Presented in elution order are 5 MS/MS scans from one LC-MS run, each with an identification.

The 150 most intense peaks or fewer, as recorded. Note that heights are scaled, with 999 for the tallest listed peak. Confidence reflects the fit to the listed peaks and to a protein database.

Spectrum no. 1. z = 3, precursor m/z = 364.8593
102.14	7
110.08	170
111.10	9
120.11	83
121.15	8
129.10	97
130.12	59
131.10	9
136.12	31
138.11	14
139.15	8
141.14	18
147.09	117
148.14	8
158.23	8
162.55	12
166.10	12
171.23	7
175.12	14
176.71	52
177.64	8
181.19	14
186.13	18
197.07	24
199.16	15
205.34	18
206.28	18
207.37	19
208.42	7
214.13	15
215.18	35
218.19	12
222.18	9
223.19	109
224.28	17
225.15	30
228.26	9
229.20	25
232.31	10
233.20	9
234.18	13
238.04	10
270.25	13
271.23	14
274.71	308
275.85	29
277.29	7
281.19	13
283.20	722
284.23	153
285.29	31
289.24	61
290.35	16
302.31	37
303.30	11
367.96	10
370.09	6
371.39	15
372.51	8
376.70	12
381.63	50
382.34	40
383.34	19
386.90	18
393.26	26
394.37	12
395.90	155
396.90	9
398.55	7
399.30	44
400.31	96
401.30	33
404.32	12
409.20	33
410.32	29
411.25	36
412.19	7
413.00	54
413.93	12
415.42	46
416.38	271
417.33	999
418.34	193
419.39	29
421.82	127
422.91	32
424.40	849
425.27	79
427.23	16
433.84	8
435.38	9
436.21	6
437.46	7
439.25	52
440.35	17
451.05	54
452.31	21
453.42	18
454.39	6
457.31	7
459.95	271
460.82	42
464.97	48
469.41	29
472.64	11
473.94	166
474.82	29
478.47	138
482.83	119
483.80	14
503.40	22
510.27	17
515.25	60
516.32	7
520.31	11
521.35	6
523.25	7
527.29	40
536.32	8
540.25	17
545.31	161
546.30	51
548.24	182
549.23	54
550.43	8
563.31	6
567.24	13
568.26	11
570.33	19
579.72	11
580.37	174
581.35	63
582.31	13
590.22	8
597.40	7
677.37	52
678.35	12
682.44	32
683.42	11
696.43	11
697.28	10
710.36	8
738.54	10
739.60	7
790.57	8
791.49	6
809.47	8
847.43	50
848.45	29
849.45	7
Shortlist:
1. HIC[Carbamidomethyl]HELGVK (99%)
Explained peaks:
y1: 147.09
y4: 416.38
y5: 545.31
y6: 682.44
y7 2+: 421.82
y8 2+: 478.47
b3: 411.25
b4: 548.24
b4 2+: 274.71
b5: 677.37
b6 2+: 395.90
b7: 847.43
b7 2+: 424.40
b7 3+: 283.20
b8 2+: 473.94
y1-H2O: 129.10
a2: 223.19
immonium H: 110.08
b3 M+1: 412.19
y5 M+1: 546.30
b4 M+1: 549.23
b5 M+1: 678.35
y6 M+1: 683.42
b7 M+1: 848.45

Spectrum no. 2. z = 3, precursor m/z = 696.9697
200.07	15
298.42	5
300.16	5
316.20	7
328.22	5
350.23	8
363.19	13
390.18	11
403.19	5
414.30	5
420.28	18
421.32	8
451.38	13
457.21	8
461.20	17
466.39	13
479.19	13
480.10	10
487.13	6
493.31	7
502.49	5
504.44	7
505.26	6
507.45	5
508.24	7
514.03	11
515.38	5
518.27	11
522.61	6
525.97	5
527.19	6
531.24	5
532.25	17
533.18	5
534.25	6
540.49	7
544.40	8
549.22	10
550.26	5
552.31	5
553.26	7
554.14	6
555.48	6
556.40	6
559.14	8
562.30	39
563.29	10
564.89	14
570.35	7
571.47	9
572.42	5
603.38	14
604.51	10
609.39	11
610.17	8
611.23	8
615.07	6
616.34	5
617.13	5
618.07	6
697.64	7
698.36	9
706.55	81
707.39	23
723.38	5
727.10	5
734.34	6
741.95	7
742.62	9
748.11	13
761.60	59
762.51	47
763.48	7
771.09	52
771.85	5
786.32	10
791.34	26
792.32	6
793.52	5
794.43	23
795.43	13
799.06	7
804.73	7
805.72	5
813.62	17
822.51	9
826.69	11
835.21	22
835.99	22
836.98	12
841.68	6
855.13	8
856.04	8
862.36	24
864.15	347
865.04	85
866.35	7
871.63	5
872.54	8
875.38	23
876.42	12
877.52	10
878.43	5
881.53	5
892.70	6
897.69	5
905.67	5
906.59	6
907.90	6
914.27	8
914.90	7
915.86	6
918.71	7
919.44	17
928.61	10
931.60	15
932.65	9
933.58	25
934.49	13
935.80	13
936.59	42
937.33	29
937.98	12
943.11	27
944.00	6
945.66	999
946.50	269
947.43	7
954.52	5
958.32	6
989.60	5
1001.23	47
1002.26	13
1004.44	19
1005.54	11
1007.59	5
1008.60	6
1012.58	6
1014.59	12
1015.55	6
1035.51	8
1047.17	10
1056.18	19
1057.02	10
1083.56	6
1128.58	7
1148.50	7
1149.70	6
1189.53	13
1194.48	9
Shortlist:
1. AQYGEEPWNHDDLSNDAK (99%)
Explained peaks:
y12 2+: 706.55
y13 2+: 771.09
y14 2+: 835.21
y15 2+: 864.15
y16 2+: 945.66

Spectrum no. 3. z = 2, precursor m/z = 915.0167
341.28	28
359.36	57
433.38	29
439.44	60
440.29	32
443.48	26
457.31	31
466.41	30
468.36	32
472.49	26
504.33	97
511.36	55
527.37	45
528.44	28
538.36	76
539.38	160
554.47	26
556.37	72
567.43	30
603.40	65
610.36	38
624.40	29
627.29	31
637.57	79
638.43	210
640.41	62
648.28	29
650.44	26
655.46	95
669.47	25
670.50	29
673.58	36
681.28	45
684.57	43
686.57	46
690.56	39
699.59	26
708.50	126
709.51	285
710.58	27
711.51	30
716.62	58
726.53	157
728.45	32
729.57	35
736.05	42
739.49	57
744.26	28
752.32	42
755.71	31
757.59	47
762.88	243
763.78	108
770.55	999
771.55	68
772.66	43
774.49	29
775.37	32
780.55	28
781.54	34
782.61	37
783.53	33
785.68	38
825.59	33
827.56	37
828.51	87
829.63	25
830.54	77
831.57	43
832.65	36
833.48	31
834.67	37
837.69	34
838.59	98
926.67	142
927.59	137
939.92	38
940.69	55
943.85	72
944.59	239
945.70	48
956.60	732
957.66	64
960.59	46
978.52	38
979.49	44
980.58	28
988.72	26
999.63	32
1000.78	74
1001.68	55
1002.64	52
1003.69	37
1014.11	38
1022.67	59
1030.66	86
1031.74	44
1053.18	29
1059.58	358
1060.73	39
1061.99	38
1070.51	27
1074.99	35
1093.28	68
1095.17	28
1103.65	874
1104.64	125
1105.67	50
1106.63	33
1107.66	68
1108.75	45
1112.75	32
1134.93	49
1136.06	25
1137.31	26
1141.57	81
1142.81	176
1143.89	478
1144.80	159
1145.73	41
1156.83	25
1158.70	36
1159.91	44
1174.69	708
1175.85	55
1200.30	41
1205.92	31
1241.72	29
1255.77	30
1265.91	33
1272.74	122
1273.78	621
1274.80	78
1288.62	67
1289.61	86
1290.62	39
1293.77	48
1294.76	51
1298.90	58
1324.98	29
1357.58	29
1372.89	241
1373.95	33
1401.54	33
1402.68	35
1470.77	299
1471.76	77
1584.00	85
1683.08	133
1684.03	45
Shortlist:
1. AGNTLVVAFADPSNIIVK (99%)
Explained peaks:
y3: 359.36
y4: 472.49
y6: 673.58
y7: 770.55
y9: 956.60
y10: 1103.65
y11: 1174.69
y12: 1273.78
y13: 1372.89
b5: 457.31
b6: 556.37
b7: 655.46
b8: 726.53
b10: 944.59
b11: 1059.58
b15: 1470.77
b16: 1584.00
y3-H2O: 341.28
y12-H2O: 1255.77
b6-H2O: 538.36
b6-NH3: 539.38
b7-NH3: 638.43
b8-H2O: 708.50
b8-NH3: 709.51
b10-H2O: 926.67
b17 or y16-H2O: 1683.08
b8-NH3 M+1: 710.58
y7 M+1: 771.55
b10 M+1: 945.70
y9 M+1: 957.66
b11 M+1: 1060.73
y10 M+1: 1104.64
y11 M+1: 1175.85
y12 M+1: 1274.80
y13 M+1: 1373.95
b15 M+1: 1471.76

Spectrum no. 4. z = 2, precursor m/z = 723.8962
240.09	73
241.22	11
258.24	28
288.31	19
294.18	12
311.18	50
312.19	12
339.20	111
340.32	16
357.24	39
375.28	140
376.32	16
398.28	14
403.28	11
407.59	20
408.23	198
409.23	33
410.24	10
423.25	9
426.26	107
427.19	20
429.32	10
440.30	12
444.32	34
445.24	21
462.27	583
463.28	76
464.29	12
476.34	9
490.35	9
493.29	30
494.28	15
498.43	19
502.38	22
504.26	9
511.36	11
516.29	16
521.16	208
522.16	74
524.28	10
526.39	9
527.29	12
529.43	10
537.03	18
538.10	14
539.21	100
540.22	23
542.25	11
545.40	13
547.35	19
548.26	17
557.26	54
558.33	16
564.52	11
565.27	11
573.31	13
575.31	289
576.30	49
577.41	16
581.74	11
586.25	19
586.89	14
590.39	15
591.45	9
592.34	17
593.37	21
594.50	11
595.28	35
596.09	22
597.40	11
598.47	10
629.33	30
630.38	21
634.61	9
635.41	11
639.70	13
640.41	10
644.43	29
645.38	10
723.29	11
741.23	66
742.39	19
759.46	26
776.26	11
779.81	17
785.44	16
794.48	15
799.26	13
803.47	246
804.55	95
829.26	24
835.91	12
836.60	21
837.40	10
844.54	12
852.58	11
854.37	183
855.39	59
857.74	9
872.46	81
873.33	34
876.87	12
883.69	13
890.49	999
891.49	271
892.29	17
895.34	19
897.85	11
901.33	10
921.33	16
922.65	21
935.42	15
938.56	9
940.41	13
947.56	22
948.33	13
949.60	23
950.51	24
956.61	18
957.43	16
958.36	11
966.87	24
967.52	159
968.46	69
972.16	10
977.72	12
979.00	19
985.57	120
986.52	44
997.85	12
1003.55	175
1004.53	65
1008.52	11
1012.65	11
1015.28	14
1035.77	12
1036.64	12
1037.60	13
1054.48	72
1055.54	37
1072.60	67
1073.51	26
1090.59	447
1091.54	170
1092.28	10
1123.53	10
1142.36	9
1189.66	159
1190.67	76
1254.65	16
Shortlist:
1. EQVSLSDLLSSLR (99%)
Explained peaks:
y3: 375.28
y4: 462.27
y5: 575.31
y7: 803.47
y8: 890.49
y9: 1003.55
y9 2+: 502.38
y10: 1090.59
y11: 1189.66
b2: 258.24
b5: 557.26
b6: 644.43
b7: 759.46
b8: 872.46
b9: 985.57
b2-H2O: 240.09
b3-H2O: 339.20
b4-H2O: 426.26
b5-H2O: 539.21
b8-H2O: 854.37
b9-H2O: 967.52
b10-H2O: 1054.48
y3 M+1: 376.32
y4 M+1: 463.28
y5 M+1: 576.30
b6 M+1: 645.38
y7 M+1: 804.55
b8 M+1: 873.33
y8 M+1: 891.49
y9 M+1: 1004.53
y10 M+1: 1091.54
y11 M+1: 1190.67

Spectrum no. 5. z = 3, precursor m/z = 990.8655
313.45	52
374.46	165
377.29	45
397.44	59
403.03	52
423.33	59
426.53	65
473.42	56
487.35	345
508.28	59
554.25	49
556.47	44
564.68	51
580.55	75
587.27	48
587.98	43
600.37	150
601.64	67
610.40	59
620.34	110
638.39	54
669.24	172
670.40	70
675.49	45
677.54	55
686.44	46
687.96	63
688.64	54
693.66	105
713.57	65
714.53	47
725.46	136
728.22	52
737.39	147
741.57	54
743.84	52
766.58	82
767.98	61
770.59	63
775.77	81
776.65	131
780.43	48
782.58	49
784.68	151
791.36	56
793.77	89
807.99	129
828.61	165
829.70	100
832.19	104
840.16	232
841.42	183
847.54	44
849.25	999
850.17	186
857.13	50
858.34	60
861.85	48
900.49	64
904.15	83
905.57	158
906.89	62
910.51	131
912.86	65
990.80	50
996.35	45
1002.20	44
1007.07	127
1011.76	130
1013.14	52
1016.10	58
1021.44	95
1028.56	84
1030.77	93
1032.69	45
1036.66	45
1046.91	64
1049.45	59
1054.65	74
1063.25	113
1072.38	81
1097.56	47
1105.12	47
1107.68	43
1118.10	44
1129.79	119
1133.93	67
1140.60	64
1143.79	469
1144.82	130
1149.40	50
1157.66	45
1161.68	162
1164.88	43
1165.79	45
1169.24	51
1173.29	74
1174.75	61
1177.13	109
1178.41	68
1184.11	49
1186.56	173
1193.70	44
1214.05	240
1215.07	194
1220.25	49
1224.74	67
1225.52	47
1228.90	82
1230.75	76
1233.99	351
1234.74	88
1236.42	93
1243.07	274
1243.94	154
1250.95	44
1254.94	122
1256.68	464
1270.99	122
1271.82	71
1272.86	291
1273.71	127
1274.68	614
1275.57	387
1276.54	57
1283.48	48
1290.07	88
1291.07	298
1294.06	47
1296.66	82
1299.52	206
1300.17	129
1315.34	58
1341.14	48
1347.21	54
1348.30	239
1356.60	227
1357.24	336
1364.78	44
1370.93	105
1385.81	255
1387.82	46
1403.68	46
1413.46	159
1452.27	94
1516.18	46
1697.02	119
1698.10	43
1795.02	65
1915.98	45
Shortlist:
1. FEGVLHEFTTIPDVLEDVTDIILNLK (99%)
Explained peaks:
y3: 374.46
y4: 487.35
y5: 600.37
y6: 713.57
y7: 828.61
y9: 1028.56
y10: 1143.79
y11: 1272.86
y12: 1385.81
y12 2+: 693.66
y15: 1697.02
y15 2+: 849.25
b10: 1161.68
b11: 1274.68
b14 2+: 793.77
b18 2+: 1021.44
b19 2+: 1072.38
b20 2+: 1129.79
b21 2+: 1186.56
b22 2+: 1243.07
b23 2+: 1299.52
b24 2+: 1356.60
y9-NH3: 1011.76
y15-H2O 2+: 840.16
b11-H2O: 1256.68
b19-H2O 2+: 1063.25
b21-H2O 2+: 1177.13
b22-H2O 2+: 1233.99
y16 2+ or b16-H2O 2+: 905.57
y7 M+1: 829.70
y11 M+1: 1273.71
b11 M+1: 1275.57
y15 M+1: 1698.10

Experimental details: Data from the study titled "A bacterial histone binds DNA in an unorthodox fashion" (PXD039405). Recorded for this sample: organism: Bdellovibrio bacteriovorus; material: cells; extract: sucrose gradient top fraction (soluble cytosolic proteins); method: LTQ Orbitrap Velos, CID, 120 min stepped gradient. Digestion protease: trypsin. Fragmentation | CID. Fragment masses are of low resolution, good to about 0.5 m/z.